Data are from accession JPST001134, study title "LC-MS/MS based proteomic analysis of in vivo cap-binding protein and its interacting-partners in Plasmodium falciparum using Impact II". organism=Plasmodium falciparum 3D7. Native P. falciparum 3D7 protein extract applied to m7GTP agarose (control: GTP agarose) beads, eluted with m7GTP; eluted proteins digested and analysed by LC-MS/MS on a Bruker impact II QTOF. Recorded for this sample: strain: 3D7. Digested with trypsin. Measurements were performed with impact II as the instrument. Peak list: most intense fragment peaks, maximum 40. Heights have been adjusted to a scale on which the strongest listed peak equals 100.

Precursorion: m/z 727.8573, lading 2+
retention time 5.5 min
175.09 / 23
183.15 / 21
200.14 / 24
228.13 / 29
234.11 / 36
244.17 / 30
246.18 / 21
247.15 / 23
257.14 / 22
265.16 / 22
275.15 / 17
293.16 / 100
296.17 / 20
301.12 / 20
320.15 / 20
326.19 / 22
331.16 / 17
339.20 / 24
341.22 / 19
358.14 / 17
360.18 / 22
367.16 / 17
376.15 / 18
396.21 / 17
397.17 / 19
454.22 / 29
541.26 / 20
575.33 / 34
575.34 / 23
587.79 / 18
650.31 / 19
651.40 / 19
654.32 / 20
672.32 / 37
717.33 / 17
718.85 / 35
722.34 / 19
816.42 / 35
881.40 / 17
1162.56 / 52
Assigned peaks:
- 246.18: y2
- 575.33: y5
- 1162.56: y9
- 650.31: y10^2
- 293.16: b2
- 717.33: b5
- 275.15: b2-18
- 265.16: a2
- 718.85: precursor-18^2
Best hit: [Acetyl]-LHFYNYPTMVK
ID confidence: 80%
Measured neutral mass: 1453.700 Da